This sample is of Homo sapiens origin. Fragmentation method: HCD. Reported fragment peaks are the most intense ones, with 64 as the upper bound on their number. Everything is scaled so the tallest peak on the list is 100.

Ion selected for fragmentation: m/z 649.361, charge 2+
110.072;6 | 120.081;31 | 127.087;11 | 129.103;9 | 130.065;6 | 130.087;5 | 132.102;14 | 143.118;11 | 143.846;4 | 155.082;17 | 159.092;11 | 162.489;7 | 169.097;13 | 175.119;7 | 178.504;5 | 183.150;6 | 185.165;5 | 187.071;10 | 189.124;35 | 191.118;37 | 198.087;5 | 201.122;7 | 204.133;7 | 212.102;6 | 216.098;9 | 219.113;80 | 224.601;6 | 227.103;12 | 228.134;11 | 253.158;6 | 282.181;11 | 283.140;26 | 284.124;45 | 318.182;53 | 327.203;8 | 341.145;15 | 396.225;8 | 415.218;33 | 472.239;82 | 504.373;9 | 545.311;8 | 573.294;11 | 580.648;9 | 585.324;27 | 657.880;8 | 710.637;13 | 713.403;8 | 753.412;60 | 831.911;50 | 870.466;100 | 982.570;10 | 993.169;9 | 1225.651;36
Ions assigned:
132.10,y1
189.12,y2
415.22,y4
472.24,y5
585.32,y6
753.41,y8
219.11,b2
318.18,b3
545.31,b5
713.40,b7
191.12,a2
127.09,GP-CO internal
155.08,GP internal
169.10,PA internal
187.07,EG internal
212.10,NP internal
227.10,PE internal
228.13,LN internal
282.18,PAI internal
283.14,NPA internal
284.12,GPE internal
327.20,VLN internal
341.15,GPEG internal
396.23,LNPA internal
120.08,imm(F)
Likeliest peptide: AFVLNPAIGPEGL
Confidence: 0.99
Mods: none | Elemental formula: C61H96N14O17 | Bond coverage: 8 of 12 | Protein: Glucokinase regulatory protein (GCKR, Q14397) | Location: 242-254 | Observed mass: 1296.707 Da | Order not fixed by the main ion series: A1-F2, L4-N5, P6-A7, P10-E11